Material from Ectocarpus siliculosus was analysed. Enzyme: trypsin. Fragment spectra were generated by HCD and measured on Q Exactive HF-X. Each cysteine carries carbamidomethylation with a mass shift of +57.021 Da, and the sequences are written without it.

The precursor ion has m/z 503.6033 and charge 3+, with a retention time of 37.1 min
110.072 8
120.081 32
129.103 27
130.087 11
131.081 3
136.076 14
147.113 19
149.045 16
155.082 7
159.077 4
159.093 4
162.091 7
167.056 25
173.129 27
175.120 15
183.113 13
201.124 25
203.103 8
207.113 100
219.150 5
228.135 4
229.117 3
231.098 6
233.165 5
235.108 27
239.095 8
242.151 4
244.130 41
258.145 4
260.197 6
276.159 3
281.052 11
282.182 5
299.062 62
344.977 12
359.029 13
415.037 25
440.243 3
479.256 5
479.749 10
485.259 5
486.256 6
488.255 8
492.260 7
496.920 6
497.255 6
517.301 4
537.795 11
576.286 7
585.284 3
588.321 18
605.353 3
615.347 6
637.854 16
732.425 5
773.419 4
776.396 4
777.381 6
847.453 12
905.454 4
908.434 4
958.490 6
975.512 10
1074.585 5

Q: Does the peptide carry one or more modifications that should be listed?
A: No, nothing to report.

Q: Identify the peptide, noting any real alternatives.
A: SFVTVQDSKEQLK
Confidence in the match: 99%

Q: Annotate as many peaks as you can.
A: 120.081 [imm. F]; 129.103 [y1-H2O]; 130.087 [y1-NH3]; 147.113 [y1]; 207.113 [a2]; 235.108 [b2]; 260.197 [y2]; 479.256 [y8-H2O^2+]; 479.749 [y8-NH3^2+]; 488.255 [y8^2+]; 517.301 [y4]; 537.795 [y9^2+]; 588.321 [y10^2+]; 637.854 [y11^2+]; 732.425 [y6]; 777.381 [b7]; 847.453 [y7]; 958.490 [y8-NH3]; 975.512 [y8]; 1074.585 [y9]

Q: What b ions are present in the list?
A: b2 and b7.

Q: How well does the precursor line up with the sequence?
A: The calculated value is m/z 503.6034, and the resulting error is -0.1 ppm.

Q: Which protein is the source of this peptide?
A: fructokinase (Esi_0087_0031, D7G853), residues 31 to 43.